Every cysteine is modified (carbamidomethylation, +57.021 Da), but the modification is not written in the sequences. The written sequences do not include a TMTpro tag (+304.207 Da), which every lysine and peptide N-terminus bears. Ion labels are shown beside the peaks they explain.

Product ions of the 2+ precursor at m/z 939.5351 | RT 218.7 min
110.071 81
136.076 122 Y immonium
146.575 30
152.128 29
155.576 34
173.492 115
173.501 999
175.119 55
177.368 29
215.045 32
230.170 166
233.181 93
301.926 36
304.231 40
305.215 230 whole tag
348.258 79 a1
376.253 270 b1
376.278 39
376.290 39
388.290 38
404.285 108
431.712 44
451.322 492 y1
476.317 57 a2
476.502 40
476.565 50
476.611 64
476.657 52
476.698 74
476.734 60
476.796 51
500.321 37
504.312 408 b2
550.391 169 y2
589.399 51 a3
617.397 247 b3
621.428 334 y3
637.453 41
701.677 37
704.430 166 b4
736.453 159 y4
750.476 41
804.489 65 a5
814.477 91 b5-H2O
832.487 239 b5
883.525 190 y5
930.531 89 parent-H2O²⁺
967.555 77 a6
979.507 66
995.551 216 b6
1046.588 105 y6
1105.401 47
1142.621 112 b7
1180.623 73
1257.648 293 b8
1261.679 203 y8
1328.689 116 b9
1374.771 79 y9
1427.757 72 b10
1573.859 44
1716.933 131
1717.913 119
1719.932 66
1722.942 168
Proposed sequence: AQLSQYFDAVK
Match confidence: 99%
PTMs: only the fixed ones; Chemical formula: C74[13C]14H138N16[15N]4O24; Monoisotopic mass: 1877.0544 Da; Error: +0.7 ppm; Intensity explained: 59%; Bonds covered: 10 of 10; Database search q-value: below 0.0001; Taxon: Mus musculus; Observed mass: 1877.056 Da

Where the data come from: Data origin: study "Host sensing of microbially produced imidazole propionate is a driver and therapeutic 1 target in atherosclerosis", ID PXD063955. Sample: Mus musculus. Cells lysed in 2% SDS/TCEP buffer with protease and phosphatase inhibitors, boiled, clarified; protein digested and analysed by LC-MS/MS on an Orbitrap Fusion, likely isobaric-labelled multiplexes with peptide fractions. The proteins had been digested by trypsin. Spectra from Orbitrap Fusion, fragmentation method HCD.